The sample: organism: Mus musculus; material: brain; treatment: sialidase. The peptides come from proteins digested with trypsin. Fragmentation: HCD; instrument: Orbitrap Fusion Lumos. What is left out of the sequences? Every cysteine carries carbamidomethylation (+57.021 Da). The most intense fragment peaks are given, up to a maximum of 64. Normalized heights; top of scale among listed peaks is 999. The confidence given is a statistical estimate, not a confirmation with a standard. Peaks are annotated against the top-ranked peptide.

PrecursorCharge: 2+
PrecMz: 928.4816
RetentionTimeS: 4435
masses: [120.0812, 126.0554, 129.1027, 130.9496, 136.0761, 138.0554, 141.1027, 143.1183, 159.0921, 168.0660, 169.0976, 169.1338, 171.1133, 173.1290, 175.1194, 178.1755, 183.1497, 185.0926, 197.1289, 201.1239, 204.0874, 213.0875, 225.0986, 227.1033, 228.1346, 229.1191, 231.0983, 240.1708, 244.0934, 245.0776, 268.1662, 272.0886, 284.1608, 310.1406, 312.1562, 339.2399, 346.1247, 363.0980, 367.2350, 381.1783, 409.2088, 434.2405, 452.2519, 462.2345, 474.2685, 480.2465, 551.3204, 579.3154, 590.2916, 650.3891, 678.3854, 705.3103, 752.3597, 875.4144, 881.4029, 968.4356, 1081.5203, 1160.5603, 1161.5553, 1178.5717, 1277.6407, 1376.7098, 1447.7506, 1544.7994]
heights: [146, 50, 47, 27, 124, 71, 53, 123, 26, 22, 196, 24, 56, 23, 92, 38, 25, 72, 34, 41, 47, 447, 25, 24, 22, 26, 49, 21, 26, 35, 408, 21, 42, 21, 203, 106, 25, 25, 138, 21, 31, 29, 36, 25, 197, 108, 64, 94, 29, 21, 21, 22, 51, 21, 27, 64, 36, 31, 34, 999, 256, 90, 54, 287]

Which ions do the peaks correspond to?
175.12 is y1 +R; 474.27 is y4 +AVE; 752.36 is y6 +YD; 881.40 is y7 +E; 968.44 is y8 +S; 1081.52 is y9 +L; 1178.57 is y10 +P; 1277.64 is y11 +V; 1376.71 is y12 +V; 1447.75 is y13 +A; 1544.80 is y14 +P; 213.09 is b2 +PD; 312.16 is b3 +V; 409.21 is b4 +P; 480.25 is b5 +A; 579.32 is b6 +V; 678.39 is b7 +V; 1160.56 is y10-H2O; 1161.56 is y10-NH3; 462.23 is b5-H2O; 185.09 is a2; 284.16 is a3; 452.25 is a5; 551.32 is a6; 650.39 is a7; 141.10 is int(PA-CO); 143.12 is int(AV-CO); 169.10 is int(PA); 169.13 is int(VP-CO); 171.11 is int(AV); 173.13 is int(LS-CO); 197.13 is int(VP); 201.12 is int(LS); 229.12 is int(VE); 268.17 is int(VPA); 367.24 is int(VPAV); 705.31 is int(PLSEYD); 136.08 is imm. Y

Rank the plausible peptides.
PDVPAVVPLSEYDAVER [99%]

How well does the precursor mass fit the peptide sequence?
The calculated m/z equals 928.4754; accordingly, the error equals +6.6 ppm.

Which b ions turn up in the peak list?
b2, b3, b4, b5, b6 and b7.